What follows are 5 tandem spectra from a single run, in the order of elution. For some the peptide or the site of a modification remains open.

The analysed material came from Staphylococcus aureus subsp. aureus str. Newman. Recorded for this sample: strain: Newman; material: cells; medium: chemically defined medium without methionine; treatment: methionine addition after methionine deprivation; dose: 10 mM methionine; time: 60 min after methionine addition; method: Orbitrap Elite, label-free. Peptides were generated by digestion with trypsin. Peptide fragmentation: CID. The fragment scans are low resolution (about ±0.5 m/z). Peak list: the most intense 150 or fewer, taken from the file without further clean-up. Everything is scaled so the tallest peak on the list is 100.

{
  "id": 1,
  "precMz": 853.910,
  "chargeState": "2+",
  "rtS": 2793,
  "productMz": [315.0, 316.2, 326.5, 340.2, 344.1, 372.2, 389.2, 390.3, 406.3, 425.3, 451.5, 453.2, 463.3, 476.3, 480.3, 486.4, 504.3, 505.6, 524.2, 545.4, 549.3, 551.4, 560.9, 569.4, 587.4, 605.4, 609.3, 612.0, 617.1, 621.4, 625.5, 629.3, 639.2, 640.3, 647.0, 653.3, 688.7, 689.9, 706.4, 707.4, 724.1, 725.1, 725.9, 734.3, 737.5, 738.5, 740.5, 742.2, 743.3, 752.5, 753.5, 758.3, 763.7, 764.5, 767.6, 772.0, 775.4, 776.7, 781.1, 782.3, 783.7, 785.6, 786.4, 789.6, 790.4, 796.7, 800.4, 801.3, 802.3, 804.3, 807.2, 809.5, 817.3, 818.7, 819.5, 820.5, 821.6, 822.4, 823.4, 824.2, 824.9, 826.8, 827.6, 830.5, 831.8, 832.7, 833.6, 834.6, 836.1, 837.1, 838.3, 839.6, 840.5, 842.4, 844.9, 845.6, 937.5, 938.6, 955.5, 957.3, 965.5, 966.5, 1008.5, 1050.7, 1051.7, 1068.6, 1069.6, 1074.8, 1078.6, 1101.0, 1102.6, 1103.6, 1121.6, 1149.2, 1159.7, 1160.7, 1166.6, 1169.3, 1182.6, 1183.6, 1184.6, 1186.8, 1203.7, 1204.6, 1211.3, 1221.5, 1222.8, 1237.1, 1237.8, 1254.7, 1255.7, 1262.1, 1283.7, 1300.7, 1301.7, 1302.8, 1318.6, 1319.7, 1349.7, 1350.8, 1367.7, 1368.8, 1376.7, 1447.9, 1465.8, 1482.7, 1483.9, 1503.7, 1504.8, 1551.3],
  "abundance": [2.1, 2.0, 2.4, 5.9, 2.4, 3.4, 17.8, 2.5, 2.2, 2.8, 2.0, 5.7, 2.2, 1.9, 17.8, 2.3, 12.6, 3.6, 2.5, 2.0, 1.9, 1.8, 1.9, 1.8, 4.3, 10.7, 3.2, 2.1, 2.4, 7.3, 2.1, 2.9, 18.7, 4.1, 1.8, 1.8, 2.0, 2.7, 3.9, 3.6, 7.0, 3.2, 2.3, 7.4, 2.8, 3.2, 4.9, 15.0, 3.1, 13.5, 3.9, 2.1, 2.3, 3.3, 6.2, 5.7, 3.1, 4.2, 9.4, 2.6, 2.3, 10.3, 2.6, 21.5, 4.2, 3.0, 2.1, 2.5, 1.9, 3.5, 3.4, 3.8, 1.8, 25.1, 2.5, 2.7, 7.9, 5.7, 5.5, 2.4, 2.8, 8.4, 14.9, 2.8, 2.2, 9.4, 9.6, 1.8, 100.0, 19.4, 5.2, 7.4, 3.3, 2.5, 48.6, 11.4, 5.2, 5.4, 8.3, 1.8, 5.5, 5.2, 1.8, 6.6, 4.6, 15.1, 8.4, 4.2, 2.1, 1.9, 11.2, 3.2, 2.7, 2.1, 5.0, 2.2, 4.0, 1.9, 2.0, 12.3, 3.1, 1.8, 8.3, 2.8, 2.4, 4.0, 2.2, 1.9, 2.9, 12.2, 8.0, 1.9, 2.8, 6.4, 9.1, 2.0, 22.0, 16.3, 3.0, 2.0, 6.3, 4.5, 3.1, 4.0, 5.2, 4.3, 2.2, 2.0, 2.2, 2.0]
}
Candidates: {"HSDIADLVNHTN[+0.9840]GQGK": 0.99}
Matched peaks: 844.9 (prec-H2O 2+) | 1318.6 (b12) | 639.2 (b6) | 389.2 (y4) | 1319.7 (b12 iso1) | 1068.6 (y10) | 742.2 (y14 2+) | 752.5 (b7 or b14 2+) | 504.3 (y5) | 1183.6 (y11) | 1254.7 (y12) | 1102.6 (b10) | 605.4 (y6) | 785.6 (y15 2+) | 833.6 (b8-H2O) | 781.1 (b15 2+) | 1301.7 (b12-NH3) | 1069.6 (y10 iso1) | 955.5 (y9) | 1203.7 (b11) | 1255.7 (y12 iso1) | 1367.7 (y13) | 340.2 (b3) | 453.2 (b4) | 965.5 (b9) | 1368.8 (y13 iso1) | 640.3 (b6 iso1) | 1166.6 (y11-NH3) | 372.2 (y4-NH3) | 1103.6 (b10 iso1) | 1184.6 (y11 iso1) | 1349.7 (y13-H2O) | 1204.6 (b11 iso1) | 425.3 (a4) | 524.2 (b5) | 390.3 (y4 iso1) | 1504.8 (b14 iso1) | 1302.8 (b12-NH3 iso1) | 1503.7 (b14) | 834.6 (b8-H2O iso1)

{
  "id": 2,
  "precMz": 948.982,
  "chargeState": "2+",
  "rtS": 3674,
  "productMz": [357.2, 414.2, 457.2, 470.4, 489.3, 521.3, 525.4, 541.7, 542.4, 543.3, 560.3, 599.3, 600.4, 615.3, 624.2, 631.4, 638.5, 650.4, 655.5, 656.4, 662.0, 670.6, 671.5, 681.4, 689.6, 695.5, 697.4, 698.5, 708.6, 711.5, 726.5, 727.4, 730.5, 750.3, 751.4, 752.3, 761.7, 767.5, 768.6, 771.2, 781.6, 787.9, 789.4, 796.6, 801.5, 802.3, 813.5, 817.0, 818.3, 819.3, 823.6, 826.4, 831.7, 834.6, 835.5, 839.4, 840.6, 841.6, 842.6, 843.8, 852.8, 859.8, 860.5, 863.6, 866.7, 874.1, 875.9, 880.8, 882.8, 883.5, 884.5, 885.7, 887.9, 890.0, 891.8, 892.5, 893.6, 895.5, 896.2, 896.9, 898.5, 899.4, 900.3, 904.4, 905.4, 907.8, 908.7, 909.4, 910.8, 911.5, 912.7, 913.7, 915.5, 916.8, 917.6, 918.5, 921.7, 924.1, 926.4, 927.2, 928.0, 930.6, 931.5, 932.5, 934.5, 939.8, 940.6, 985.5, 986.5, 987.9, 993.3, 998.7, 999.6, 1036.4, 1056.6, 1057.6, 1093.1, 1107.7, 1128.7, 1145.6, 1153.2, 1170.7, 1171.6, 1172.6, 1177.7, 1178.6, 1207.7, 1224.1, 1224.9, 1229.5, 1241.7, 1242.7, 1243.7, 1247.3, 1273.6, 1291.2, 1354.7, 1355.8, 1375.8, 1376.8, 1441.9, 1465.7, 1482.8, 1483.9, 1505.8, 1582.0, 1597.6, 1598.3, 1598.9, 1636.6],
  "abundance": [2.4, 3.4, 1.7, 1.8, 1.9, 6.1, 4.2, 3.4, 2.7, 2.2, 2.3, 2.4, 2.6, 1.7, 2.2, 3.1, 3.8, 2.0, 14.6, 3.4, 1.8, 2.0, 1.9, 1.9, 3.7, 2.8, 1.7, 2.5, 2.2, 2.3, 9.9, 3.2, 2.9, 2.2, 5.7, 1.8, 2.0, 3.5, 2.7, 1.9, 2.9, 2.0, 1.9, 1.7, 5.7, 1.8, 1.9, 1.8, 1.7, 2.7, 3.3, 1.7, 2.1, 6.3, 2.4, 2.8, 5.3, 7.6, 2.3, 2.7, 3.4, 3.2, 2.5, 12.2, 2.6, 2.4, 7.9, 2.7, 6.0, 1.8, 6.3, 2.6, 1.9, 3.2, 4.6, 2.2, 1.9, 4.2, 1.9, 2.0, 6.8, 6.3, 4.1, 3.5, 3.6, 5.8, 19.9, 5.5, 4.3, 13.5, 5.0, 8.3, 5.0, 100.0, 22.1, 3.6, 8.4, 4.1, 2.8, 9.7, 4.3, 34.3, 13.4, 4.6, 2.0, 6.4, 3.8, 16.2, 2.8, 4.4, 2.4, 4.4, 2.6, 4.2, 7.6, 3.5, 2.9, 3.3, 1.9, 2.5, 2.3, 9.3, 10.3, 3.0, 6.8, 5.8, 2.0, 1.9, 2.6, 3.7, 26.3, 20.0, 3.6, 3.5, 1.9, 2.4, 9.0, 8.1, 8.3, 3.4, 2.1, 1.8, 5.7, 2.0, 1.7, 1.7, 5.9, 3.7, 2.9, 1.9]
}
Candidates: {"IGKDQIANASFTEM[+15.9949]LNK with an M+1 precursor": 0.99}
Matched peaks: 1241.7 (y11) | 1242.7 (y11 iso1) | 985.5 (y8) | 655.5 (b6) | 911.5 (b9) | 863.6 (y15 2+) | 726.5 (b7) | 1170.7 (y10) | 1354.7 (y12) | 1375.8 (b13) | 1355.8 (y12 iso1) | 1056.6 (y9) | 898.5 (y7) | 521.3 (y4) | 751.4 (y6) | 1482.8 (y13) | 840.6 (b8) | 912.7 (b9 iso1) | 998.7 (b10) | 525.4 (b5-NH3) | 638.5 (b6-NH3) | 1057.6 (y9 iso1) | 414.2 (b4) | 1376.8 (b13 iso1) | 656.4 (b6 iso1) | 823.6 (b8-NH3) | 727.4 (b7 iso1) | 986.5 (y8 iso1) | 542.4 (b5) | 999.6 (b10 iso1) | 1145.6 (b11) | 698.5 (a7) | 708.6 (b7-H2O) | 1483.9 (y13 iso1) | 650.4 (y5) | 752.3 (y6 iso1)

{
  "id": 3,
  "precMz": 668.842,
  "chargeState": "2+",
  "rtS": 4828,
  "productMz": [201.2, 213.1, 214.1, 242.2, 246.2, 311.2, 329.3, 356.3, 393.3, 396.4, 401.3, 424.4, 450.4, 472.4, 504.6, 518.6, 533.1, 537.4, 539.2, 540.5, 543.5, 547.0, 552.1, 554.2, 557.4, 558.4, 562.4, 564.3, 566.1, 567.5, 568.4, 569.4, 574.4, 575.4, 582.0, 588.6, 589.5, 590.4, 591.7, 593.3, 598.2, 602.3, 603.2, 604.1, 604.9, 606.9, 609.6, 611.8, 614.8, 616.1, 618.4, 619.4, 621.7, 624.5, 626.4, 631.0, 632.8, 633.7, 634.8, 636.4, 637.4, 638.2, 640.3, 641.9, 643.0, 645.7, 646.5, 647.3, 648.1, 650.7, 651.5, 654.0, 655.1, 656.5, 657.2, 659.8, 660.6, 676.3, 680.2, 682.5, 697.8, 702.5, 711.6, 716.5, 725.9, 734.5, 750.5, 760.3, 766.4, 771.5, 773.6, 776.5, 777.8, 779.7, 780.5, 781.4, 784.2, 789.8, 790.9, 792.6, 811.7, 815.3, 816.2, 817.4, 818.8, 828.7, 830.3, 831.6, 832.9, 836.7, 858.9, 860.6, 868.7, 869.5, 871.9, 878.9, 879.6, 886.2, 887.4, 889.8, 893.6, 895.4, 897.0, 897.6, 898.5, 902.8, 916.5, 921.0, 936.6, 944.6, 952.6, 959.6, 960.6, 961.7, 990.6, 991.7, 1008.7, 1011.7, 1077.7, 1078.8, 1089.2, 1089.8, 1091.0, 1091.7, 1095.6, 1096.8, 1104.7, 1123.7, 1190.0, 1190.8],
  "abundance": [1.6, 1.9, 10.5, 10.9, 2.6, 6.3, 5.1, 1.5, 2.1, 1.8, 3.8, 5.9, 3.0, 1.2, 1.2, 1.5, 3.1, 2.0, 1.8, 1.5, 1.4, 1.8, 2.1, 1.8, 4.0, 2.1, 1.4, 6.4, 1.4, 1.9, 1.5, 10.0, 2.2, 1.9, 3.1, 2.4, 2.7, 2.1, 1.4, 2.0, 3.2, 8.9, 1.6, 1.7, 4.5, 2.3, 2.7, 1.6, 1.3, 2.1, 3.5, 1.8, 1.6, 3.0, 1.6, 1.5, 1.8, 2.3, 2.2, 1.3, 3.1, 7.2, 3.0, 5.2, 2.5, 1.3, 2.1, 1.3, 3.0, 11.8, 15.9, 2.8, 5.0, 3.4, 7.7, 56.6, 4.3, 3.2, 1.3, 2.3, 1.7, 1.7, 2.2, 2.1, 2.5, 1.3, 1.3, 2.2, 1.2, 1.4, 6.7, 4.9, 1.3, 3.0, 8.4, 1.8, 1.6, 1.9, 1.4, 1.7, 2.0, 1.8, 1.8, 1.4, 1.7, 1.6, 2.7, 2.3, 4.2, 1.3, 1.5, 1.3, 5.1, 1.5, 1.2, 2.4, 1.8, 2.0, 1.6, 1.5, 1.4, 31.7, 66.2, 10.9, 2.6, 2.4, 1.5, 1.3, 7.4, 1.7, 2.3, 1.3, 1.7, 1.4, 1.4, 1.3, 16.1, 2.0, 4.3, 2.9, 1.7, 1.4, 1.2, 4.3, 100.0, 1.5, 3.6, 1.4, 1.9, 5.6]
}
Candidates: {"[+57.0215]-ALSLDDTNGFVK": 0.65}
Matched peaks: 1095.6 (y10) | 659.8 (prec-H2O 2+) | 895.4 (y8) | 1008.7 (y9) | 242.2 (b2) | 214.1 (a2) | 780.5 (y7) | 773.6 (b7) | 564.3 (y5) | 311.2 (b3-H2O) | 424.4 (b4-H2O) | 329.3 (b3) | 1091.7 (b10) | 557.4 (b5) | 450.4 (y4) | 246.2 (y2) | 393.3 (y3) | 781.4 (y7 iso1) | 1096.8 (y10 iso1)

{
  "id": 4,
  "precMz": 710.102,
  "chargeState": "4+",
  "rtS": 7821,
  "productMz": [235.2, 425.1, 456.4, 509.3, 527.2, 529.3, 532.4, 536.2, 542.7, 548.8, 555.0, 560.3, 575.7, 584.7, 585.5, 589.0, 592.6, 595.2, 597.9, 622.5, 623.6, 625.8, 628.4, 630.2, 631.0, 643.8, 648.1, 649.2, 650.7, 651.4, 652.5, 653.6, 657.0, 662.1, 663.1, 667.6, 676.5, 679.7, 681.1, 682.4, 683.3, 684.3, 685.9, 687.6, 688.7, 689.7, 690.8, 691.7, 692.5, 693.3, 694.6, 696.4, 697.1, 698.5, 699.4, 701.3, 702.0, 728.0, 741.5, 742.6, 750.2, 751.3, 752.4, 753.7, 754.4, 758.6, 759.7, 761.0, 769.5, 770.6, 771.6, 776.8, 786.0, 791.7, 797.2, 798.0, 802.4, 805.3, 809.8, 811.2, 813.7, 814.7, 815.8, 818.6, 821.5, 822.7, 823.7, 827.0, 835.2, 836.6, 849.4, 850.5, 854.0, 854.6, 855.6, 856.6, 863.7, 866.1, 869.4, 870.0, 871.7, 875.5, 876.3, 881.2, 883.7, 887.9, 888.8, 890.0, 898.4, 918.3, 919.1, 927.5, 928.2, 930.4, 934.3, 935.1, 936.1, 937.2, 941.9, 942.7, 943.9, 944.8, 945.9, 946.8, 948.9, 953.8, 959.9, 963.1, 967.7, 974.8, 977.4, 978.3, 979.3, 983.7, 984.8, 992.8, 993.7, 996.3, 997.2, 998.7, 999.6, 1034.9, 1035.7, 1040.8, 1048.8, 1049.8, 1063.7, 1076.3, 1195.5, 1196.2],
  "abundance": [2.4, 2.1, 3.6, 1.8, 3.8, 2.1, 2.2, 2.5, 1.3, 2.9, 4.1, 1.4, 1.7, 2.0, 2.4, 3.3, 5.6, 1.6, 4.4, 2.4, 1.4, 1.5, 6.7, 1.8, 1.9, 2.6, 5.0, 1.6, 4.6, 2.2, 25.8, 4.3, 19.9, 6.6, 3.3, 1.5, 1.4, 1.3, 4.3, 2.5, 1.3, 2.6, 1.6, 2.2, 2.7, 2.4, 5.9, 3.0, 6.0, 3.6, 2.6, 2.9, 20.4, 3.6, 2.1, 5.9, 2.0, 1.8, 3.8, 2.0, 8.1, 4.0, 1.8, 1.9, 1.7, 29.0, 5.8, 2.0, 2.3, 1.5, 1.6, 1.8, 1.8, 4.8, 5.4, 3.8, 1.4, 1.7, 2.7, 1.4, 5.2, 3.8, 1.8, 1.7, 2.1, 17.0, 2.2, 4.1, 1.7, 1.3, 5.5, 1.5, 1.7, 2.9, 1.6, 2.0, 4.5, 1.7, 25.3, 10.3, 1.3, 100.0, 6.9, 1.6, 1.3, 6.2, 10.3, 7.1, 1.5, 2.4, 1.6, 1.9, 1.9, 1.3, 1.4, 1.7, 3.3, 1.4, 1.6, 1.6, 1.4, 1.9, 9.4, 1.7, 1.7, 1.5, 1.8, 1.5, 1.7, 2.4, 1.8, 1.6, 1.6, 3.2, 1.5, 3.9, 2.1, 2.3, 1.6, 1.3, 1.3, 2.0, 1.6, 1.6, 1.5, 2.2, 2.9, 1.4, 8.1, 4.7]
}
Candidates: {"TLPHPGFPTDMQSQMMALLLTAN[+0.9840]GHK": 0.90}
Matched peaks: 875.5 (y24 3+) | 758.6 (y14 2+) | 697.1 (y19 3+ or b13-NH3 2+) | 822.7 (y15 2+) | 945.9 (y17 2+) | 1195.5 (y22 2+) | 750.2 (b7 or y14-NH3 2+) | 628.4 (y6) | 887.9 (y16 2+) | 527.2 (y5)

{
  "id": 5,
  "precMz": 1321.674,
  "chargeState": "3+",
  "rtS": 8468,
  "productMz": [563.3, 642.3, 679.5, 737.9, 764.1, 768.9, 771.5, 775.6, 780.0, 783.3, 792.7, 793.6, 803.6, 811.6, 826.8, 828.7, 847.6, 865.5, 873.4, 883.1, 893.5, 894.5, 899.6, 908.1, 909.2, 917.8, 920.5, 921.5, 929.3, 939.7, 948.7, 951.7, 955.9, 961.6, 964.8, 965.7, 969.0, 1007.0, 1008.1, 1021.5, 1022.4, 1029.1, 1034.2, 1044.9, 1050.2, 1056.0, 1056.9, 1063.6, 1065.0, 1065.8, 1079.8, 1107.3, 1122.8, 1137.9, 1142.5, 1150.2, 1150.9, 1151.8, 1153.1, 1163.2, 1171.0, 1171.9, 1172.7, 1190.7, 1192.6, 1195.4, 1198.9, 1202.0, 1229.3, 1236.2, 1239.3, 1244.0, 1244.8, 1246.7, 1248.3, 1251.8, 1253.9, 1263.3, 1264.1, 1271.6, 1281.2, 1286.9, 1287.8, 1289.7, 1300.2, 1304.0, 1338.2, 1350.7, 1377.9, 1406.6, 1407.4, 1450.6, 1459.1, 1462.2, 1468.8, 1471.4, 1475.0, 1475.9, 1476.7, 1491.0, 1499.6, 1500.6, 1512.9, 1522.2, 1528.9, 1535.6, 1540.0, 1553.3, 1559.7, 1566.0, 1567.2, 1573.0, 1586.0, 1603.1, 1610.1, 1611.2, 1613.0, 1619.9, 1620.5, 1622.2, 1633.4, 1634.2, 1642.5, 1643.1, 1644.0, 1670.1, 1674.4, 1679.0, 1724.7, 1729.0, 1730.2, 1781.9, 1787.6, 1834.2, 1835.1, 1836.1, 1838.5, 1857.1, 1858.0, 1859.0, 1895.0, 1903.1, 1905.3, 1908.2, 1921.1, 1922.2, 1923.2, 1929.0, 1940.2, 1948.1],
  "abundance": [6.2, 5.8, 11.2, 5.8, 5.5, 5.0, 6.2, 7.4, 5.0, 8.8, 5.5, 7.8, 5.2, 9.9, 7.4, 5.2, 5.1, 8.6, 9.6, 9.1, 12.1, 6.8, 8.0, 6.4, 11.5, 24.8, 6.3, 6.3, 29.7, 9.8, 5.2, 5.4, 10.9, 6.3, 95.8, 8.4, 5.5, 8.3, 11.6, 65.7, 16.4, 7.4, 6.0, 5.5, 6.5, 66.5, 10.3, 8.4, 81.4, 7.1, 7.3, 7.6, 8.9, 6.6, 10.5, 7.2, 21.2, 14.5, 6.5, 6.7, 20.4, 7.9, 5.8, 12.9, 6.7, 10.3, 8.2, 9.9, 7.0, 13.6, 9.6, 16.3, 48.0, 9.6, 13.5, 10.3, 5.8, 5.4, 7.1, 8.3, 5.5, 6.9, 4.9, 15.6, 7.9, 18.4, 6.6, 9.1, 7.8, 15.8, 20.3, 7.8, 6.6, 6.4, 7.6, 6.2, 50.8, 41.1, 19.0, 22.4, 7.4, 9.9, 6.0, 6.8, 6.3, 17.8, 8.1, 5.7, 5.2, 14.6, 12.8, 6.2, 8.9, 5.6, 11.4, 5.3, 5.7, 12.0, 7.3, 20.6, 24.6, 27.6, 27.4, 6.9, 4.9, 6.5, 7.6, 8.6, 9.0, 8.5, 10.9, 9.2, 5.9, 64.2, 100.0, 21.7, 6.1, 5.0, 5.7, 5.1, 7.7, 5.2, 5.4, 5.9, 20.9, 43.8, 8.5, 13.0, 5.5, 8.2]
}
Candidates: {"YLISSHTHPTADEIYQ[+0.9840]ALSPDFPNISVATIYNNLR with an M+1 precursor": 0.85}
Matched peaks: 964.8 (y8) | 1065.0 (b19 2+) | 1021.5 (b18 2+) | 1834.2 (y16) | 1475.0 (y13) | 1244.8 (b22 2+) | 1475.9 (y13 iso1) | 1642.5 (b30 2+) | 917.8 (y16 2+) | 1491.0 (b27-H2O 2+) | 1150.9 (y10) | 1921.1 (y17) | 1622.2 (y14) | 1535.6 (b28 2+) | 1566.0 (b14) | 1151.8 (y10 iso1) | 1929.0 (b17) | 1567.2 (b14 iso1) | 893.5 (y7) | 679.5 (y5) | 939.7 (b8) | 1586.0 (b29 2+) | 1729.0 (b15) | 1063.6 (y9) | 965.7 (y8 iso1) | 1450.6 (b26 2+) | 894.5 (y7 iso1) | 1137.9 (b10) | 792.7 (y6)